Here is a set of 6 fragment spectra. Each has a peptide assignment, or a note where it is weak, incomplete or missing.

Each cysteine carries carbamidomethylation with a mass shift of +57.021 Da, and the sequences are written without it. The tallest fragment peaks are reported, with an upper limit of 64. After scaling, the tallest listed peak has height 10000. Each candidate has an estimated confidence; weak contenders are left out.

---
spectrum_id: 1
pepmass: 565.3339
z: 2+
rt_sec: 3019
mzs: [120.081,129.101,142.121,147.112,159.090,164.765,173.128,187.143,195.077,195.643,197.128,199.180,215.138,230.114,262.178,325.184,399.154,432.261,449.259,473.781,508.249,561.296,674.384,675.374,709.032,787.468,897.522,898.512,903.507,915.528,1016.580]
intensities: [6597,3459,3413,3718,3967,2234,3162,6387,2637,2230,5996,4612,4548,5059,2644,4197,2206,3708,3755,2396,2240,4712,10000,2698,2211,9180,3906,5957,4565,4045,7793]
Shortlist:
1) ITQILEWVK (prob. 0.99)
Fragment assignments: 147.112 y(1) | 432.261 y(3) | 561.296 y(4) | 674.384 y(5) | 787.468 y(6) | 915.528 y(7) | 1016.580 y(8) | 215.138 b(2) | 129.101 y(1)-H2O | 897.522 y(7)-H2O | 898.512 y(7)-NH3 | 449.259 y(7)-H2O^2 | 197.128 b(2)-H2O | 325.184 b(3)-H2O | 187.143 a(2) | 230.114 TQ internal | 159.090 Imm-W

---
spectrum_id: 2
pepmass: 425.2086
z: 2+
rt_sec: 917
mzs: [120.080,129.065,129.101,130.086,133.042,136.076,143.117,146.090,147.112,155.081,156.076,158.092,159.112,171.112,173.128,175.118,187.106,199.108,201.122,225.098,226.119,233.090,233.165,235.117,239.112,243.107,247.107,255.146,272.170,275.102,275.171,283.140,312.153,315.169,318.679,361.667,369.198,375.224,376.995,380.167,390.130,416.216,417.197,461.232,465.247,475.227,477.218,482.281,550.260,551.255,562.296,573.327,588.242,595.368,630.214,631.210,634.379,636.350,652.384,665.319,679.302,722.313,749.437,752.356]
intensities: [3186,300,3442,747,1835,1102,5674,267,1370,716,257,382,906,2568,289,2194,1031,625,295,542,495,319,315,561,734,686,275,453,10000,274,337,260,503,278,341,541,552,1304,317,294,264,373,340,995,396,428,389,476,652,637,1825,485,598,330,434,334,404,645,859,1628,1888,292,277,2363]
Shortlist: unknown

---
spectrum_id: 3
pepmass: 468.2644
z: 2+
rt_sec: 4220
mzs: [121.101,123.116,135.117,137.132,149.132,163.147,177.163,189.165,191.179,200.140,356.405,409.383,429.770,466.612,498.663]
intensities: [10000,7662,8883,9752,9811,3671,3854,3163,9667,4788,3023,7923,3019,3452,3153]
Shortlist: no reliable match

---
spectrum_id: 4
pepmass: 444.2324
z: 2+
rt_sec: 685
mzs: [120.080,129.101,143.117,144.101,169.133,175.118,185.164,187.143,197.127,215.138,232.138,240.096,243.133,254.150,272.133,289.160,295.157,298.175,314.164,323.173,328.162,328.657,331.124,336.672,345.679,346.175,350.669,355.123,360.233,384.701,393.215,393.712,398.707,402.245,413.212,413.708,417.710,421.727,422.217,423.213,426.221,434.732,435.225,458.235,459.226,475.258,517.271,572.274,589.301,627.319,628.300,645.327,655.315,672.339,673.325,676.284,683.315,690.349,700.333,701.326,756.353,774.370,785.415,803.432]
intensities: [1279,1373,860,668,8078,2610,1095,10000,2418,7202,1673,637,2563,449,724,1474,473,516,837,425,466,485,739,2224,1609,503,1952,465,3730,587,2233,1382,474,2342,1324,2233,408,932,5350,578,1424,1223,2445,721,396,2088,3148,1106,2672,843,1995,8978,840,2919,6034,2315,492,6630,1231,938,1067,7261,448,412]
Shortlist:
1) LEQDLNR (prob. 0.65)
2) IEQDINR (prob. 0.30)
Leucine and isoleucine cannot be told apart here.
Fragment assignments (first sequence): 175.118 y(1) | 289.160 y(2) | 402.245 y(3) | 517.271 y(4) | 645.327 y(5) | 774.370 y(6) | 243.133 b(2) | 272.133 y(2)-NH3 | 627.319 y(5)-H2O | 628.300 y(5)-NH3 | 314.164 y(5)-H2O^2 | 756.353 y(6)-H2O | 215.138 a(2) | 435.225 prec-H2O^2

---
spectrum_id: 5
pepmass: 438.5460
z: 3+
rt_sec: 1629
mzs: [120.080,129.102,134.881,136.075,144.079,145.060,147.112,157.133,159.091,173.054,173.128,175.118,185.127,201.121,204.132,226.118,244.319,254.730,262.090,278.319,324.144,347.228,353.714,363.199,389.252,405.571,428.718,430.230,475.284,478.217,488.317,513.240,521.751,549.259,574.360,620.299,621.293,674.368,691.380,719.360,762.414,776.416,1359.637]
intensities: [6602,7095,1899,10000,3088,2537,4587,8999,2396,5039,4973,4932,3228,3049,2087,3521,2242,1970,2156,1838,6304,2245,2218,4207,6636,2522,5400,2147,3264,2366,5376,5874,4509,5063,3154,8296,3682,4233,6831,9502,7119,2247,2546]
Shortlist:
1) DGVWHVAADSTR (prob. 0.99)
Fragment assignments: 175.118 y(1) | 363.199 y(3) | 478.217 y(4) | 549.259 y(5) | 620.299 y(6) | 719.360 y(7) | 428.718 y(8)^2 | 521.751 y(9)^2 | 173.054 b(2) | 513.240 y(9)-NH3^2 | 145.060 a(2) | 159.091 Imm-W

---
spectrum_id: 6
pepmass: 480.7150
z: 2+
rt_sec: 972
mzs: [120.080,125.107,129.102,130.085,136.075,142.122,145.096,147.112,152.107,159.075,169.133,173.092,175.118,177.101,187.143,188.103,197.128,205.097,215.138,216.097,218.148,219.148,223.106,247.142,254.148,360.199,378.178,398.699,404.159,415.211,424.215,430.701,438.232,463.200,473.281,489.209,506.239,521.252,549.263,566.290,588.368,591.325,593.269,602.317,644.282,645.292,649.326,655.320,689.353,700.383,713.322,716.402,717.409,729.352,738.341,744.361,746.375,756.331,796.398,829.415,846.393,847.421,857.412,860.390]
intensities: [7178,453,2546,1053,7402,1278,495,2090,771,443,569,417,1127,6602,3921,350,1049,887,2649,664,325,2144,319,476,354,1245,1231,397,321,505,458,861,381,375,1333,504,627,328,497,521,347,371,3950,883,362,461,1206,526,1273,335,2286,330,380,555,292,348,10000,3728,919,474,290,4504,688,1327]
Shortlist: unidentified

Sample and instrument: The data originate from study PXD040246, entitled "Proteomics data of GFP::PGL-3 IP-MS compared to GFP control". The sample was sourced from Caenorhabditis elegans. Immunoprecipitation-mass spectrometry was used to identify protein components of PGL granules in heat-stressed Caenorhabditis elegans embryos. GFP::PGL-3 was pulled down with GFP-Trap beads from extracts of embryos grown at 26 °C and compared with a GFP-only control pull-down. Experimental condition: material: embryos; treatment: heat stress (26 °C); extract: GFP-Trap immunoprecipitation. Enzyme: trypsin. MS2 spectra: HCD, acquired on Orbitrap Exploris 480.